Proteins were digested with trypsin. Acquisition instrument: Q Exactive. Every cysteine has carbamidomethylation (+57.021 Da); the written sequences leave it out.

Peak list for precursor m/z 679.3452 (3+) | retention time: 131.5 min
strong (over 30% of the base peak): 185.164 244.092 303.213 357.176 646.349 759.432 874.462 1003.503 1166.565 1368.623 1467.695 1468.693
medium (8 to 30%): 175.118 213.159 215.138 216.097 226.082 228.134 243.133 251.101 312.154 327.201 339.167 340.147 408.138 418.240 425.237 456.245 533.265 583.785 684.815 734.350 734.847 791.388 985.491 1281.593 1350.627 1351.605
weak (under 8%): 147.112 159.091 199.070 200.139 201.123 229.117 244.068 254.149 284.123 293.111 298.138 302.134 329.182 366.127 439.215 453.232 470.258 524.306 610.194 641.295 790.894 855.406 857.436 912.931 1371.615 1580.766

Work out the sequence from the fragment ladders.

The precursor has m/z 679.3452 and charge 3+, which gives a neutral mass of 2035.014 Da.

The y ladder begins at 19.018 (water plus a proton) and is read from the C-terminus:
y1 175.118: +156.100 = R
y2 303.213: +128.095 = K
y3 418.240: +115.027 = D
y4 533.265: +115.025 = D
y5 646.349: +113.084 = L/I
y6 759.432: +113.083 = L/I
y7 874.462: +115.030 = D
y8 1003.503: +129.041 = E
y9 1166.565: +163.062 = Y
y10 1281.593: +115.028 = D
y11 1368.623: +87.030 = S
y12 1467.695: +99.072 = V
y13 1580.766: +113.071 = L/I
What is left from the last y ion to MH+: 455.26 = residues not identified by this step

b-ion series, N-terminus onward, starting at 1.007 (a proton):
b2 213.159: +212.152 = perhaps L/I + V (order unknown)
b3 327.201: +114.042 = N
b4 456.245: +129.044 = E

The steps fix [212.152 Da]NELVSDYEDLLDDKR, where a mass stands for residues that they leave open. L = Leu or Ile.

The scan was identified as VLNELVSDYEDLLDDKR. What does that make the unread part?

212.152 Da is VL, whose residues add up to 212.152.
Peptide mass: 2035.011 Da (calculated).

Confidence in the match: 0.99
Assigned peaks: y11 at 1368.62, y2 at 303.21, internal-LNE at 357.18, a2 at 185.16, internal-NE at 244.09, y7 at 874.46, y8 at 1003.50, y6 at 759.43, y9 at 1166.57, y5 at 646.35, y12 isotope at 1468.69, y12 at 1467.70, y1 at 175.12, y11^2+ at 684.82, b2 at 213.16, y3 at 418.24, y10 at 1281.59, y4 at 533.27, internal-NE-28 at 216.10, internal-NE-18 at 226.08, b4 at 456.25, y12^2+ isotope at 734.85, internal-EL at 243.13, internal-EL-28 at 215.14, y9^2+ at 583.79, b3 at 327.20, internal-LN at 228.13, internal-LNE-18 at 339.17, internal-DYE at 408.14, y8-18 at 985.49, y12^2+ at 734.35, y11-17 at 1351.61, y10^2+ at 641.30, y13 at 1580.77, internal-YE at 293.11, y13^2+ at 790.89, y7-17 at 857.44, internal-SDY at 366.13, b4-17 at 439.22, internal-VSD-18 at 284.12, y14^2+ at 855.41, internal-DL-28 at 201.12, internal-LNEL at 470.26, internal-DL at 229.12, internal-LN-28 at 200.14, internal-VSD at 302.13